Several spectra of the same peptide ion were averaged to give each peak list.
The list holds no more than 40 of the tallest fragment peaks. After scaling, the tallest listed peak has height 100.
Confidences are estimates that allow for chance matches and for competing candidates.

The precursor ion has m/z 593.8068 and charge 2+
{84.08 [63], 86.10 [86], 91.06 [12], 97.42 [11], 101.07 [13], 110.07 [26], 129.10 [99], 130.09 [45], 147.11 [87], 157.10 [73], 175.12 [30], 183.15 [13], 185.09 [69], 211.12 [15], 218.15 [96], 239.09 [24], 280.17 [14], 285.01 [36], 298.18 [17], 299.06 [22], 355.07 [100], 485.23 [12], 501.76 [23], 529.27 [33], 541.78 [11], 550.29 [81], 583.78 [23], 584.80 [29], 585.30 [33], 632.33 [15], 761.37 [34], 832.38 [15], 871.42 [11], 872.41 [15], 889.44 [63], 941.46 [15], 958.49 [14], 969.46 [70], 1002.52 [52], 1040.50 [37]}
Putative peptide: SPLQEREEAK
Estimated probability: 0.99
Alternatives: none in contention
Theoretical neutral mass: 1185.5990 Da | Matched intensity: 76% | Protein's organism: Escherichia coli
Peak assignments: 84.08 is immonium K-17; 86.10 is immonium L/I; 101.07 is immonium Q; 129.10 is y1-18; 130.09 is y1-17; 147.11 is y1; 157.10 is a2; 185.09 is b2; 218.15 is y2; 280.17 is b3-18; 298.18 is b3; 485.23 is b8(2+); 501.76 is y8(2+); 541.78 is y9-17(2+); 550.29 is y9(2+); 584.80 is prec-18(2+); 585.30 is prec-17(2+); 632.33 is y5; 761.37 is y6; 871.42 is y7-18; 872.41 is y7-17; 889.44 is y7; 941.46 is a8; 969.46 is b8; 1002.52 is y8; 1040.50 is b9

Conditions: organism=Escherichia coli. How were the ions fragmented? By HCD.